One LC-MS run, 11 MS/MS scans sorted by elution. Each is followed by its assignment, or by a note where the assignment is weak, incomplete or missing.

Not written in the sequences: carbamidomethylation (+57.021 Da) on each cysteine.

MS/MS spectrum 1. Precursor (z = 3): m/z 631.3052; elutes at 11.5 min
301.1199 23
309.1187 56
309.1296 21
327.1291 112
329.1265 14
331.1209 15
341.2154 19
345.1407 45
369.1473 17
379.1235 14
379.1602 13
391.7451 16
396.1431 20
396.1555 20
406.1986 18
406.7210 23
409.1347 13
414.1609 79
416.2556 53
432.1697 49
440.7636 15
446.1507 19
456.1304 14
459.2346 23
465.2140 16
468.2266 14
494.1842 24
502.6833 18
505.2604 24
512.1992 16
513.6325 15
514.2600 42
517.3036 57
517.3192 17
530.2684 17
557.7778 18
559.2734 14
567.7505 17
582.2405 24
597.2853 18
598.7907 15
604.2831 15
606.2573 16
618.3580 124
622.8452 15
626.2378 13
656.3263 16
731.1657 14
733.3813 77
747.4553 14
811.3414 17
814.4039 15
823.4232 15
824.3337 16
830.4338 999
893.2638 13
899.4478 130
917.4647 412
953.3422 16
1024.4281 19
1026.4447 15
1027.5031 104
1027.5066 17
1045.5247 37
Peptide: no confident match

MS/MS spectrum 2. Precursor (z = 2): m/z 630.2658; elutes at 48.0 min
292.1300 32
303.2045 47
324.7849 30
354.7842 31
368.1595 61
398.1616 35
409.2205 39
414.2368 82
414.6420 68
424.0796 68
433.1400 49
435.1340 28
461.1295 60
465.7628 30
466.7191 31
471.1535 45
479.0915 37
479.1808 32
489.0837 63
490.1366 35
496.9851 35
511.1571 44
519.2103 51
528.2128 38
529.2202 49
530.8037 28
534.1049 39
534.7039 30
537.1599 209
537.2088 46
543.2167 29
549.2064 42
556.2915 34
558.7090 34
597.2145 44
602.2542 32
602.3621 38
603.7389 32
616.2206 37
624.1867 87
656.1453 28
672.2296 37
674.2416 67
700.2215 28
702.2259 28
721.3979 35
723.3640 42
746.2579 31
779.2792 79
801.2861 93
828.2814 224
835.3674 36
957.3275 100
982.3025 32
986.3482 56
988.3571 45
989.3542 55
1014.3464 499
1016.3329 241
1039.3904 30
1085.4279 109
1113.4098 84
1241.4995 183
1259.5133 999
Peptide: not identified

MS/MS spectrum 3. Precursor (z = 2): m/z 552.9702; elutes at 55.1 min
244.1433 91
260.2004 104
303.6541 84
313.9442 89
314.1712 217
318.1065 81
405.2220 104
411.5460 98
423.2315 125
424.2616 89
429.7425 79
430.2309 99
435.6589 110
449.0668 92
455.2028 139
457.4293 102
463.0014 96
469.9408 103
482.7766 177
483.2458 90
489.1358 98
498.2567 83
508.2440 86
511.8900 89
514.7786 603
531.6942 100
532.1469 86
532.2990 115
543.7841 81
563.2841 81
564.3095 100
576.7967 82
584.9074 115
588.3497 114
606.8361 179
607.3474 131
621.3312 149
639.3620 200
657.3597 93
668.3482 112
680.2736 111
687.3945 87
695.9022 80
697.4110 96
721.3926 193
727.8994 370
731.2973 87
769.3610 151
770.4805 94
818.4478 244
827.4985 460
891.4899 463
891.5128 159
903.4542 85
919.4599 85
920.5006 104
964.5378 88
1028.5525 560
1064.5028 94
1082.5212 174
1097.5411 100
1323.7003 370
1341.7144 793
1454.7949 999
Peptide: none found

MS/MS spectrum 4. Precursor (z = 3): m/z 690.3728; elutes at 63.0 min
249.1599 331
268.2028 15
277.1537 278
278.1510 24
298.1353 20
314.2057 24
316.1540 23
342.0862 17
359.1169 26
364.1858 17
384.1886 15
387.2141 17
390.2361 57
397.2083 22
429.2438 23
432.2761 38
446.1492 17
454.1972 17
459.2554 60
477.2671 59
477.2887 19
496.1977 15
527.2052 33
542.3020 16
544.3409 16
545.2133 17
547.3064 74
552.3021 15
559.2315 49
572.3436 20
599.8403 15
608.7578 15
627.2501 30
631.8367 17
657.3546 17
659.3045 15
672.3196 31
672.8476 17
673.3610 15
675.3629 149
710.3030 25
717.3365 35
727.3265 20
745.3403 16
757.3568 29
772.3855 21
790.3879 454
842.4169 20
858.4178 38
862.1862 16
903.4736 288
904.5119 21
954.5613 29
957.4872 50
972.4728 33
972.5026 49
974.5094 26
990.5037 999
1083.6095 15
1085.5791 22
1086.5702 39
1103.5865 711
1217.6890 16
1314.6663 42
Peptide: no reliable match

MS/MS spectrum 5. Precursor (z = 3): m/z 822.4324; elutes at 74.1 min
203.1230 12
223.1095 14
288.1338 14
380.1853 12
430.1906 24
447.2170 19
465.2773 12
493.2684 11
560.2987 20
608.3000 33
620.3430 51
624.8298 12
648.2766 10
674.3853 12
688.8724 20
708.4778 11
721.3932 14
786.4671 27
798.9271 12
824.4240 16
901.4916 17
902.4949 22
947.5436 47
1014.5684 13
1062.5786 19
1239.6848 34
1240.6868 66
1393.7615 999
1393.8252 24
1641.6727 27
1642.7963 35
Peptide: not identified

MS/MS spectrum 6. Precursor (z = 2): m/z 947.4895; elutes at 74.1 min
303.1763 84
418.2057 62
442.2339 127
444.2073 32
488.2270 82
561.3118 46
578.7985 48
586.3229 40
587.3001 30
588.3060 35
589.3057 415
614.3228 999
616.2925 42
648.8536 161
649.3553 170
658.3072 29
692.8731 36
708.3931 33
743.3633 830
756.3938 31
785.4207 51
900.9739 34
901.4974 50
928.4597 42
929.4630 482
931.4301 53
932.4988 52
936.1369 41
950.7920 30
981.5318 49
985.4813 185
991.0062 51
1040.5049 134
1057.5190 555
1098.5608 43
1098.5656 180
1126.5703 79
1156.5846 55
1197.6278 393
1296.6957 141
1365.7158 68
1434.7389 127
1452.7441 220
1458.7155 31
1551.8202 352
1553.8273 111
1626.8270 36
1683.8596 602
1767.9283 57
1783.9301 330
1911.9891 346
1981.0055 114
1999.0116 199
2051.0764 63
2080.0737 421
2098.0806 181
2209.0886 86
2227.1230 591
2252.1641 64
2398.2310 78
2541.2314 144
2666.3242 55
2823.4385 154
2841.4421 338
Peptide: no reliable match
Some peaks fit a peptide that may have been co-isolated: DRAVFPQNGLVVSSVDVQSVEPVDQR (3+), giving y2 303.1763, y3 418.2057, b5 589.3057, y5 614.3228, y6 743.3633, b8 928.4597, y8 929.4630, b9 985.4813, b10 1098.5656, b17 1783.9301, b18 1911.9891, b19 1999.0116, b20 2098.0806, b21 2227.1230, y21 2252.1641

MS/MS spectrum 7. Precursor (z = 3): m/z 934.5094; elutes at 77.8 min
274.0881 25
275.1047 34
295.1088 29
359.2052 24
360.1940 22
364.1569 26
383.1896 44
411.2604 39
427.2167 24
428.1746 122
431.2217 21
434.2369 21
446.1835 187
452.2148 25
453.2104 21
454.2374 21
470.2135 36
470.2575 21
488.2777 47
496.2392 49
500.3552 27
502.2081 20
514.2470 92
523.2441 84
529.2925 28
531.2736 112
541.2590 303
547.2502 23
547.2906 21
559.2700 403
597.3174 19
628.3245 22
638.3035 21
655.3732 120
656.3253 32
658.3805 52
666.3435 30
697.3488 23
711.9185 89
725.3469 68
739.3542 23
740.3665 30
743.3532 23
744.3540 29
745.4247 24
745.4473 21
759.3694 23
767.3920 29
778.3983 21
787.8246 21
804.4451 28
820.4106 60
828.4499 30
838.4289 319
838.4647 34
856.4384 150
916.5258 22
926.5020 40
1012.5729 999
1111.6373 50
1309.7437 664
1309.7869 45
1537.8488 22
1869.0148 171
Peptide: no peptide assigned
Some peaks fit a peptide that may have been co-isolated: TASADLPTVPLGSAVEAIR (2+), giving b6 559.2700, b7 656.3253, y7 745.4247, b9 856.4384, y10 1012.5729, y13 1309.7437, y15 1537.8488

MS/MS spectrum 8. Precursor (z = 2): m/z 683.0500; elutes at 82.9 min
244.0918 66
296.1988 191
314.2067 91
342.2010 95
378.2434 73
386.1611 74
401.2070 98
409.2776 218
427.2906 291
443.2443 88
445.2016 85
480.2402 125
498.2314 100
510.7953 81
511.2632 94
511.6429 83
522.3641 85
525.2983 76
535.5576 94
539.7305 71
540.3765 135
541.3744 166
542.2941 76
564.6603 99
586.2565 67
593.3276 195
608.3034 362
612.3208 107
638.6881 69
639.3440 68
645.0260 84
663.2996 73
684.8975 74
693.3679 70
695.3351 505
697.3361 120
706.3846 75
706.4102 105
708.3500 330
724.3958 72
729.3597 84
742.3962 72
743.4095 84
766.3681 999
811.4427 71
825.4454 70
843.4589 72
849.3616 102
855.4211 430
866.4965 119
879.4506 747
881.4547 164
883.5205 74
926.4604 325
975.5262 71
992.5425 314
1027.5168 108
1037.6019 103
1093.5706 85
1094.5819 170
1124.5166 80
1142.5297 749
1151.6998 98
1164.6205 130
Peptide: not identified

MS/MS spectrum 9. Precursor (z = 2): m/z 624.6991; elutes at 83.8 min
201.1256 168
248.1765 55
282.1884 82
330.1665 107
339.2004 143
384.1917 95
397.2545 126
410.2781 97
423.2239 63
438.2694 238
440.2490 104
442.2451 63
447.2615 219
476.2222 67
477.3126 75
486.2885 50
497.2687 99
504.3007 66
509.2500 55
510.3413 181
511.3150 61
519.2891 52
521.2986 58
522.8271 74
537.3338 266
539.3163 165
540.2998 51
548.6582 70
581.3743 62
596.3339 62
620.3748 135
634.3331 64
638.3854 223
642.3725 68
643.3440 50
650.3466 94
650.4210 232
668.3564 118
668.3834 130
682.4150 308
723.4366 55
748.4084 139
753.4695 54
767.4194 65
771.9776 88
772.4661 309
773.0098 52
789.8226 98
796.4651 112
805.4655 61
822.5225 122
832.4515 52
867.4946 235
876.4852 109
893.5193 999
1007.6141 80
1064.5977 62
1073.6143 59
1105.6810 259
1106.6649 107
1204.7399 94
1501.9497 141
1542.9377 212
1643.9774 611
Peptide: not identified

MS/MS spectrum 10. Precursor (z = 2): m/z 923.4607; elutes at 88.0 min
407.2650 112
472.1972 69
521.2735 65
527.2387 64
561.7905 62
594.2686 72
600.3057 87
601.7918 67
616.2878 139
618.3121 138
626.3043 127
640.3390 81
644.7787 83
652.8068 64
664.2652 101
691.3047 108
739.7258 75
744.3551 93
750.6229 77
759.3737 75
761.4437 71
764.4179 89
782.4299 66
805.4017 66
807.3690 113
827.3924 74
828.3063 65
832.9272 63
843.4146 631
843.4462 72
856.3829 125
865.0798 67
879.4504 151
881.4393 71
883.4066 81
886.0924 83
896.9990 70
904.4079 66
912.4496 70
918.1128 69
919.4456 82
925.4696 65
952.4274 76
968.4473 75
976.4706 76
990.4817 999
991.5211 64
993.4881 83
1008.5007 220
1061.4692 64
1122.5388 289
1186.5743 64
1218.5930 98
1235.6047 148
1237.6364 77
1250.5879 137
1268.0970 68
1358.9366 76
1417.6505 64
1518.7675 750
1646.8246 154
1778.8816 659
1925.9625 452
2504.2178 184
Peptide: no confident match

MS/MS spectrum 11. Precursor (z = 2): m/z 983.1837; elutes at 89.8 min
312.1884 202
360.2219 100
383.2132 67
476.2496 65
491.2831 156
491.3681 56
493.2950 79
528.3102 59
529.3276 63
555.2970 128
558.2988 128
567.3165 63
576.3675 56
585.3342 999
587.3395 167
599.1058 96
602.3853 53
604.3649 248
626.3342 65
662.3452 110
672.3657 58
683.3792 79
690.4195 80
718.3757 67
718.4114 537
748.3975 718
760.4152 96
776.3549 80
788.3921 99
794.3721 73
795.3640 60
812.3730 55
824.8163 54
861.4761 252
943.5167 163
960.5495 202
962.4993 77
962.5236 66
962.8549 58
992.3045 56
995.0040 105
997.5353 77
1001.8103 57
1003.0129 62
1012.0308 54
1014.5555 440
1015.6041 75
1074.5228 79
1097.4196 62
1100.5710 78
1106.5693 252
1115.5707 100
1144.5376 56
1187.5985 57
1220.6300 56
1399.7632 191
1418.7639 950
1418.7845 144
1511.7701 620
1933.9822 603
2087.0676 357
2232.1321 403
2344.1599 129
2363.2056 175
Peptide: not identified

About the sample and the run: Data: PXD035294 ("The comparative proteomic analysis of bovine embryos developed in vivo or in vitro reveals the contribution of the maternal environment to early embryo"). The sample is from Bos taurus. The study compares the proteome of bovine embryos developed in vivo (recovered from superovulated, inseminated donors) with embryos produced in vitro, to assess the maternal contribution to early development. Pools of 4 grade-1 embryos at five stages (4-6 cell, 8-12 cell, morula, compact morula, blastocyst) were analysed by label-free quantitative nanoLC-MS/MS, with 3-4 pools per origin and stage. Experimental condition: material: pool of 4 embryos; time: 4-6 cell stage. The protease used was trypsin. The instrument used was timsTOF.